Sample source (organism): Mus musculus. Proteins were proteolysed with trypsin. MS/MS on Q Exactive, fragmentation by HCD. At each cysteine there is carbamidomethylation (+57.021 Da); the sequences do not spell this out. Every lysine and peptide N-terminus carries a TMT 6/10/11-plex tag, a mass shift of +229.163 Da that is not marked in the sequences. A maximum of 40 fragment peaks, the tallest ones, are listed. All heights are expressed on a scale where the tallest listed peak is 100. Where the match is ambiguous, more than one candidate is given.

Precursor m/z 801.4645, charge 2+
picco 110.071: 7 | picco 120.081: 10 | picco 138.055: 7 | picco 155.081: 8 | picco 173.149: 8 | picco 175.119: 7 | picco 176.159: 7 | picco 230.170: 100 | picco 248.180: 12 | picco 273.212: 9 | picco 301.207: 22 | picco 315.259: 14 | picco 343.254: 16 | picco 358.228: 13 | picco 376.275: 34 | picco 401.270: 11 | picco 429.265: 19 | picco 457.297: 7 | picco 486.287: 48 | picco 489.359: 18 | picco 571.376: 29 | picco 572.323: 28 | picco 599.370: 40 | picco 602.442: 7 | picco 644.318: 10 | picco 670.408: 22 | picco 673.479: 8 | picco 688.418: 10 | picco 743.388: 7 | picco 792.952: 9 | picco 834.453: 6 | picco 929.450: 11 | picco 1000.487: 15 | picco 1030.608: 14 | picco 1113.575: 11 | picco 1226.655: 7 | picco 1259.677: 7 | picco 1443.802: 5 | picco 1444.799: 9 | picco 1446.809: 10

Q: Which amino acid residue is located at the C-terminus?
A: Lysine, i.e. K.

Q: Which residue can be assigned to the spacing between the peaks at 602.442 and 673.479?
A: Gap 71.037: alanine (A), residue mass 71.037.

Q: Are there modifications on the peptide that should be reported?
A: Nope.

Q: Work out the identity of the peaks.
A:
376.275 → y1 +K
489.359 → y2 +L
602.442 → y3 +I
673.479 → y4 +A
1030.608 → y8
1259.677 → y10 +ND
343.254 → b1 +I
457.297 → b2 +N
572.323 → b3 +D
743.388 → b5 +GN
929.450 → b7 +GE
1000.487 → b8 +A
1113.575 → b9 +I
1226.655 → b10 +L
315.259 → a1
792.952 → prec-NH3++
230.170 → whole tag

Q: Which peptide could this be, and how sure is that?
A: INDGNGEAILK
Estimated confidence: high

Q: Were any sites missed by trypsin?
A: It has none.

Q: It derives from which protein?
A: Complement C3 (C3, Q2UVX4, Bos taurus), residues 292 to 302.

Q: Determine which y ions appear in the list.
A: y1, y2, y3, y4, y8 and y10.